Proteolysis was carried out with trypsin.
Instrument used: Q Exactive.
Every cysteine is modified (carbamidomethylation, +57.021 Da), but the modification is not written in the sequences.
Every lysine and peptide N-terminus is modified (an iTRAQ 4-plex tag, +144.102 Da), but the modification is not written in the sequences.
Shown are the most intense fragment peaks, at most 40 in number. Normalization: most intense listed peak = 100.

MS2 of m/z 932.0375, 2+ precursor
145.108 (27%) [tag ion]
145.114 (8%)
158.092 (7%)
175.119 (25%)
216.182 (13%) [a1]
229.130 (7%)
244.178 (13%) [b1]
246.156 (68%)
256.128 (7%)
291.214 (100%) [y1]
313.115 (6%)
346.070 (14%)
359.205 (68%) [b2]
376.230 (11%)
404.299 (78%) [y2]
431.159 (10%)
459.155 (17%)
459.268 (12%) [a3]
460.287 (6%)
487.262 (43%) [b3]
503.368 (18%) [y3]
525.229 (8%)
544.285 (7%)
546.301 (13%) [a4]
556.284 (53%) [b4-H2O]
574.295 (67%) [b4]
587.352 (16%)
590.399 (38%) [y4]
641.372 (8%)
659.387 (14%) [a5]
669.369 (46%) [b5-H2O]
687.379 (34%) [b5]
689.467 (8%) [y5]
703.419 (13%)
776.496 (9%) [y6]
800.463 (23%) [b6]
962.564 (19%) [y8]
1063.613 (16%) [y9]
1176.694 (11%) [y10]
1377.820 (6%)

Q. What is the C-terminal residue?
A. The residue is lysine (K).

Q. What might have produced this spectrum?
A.
1. VDQSILTGESVSVIK (very high)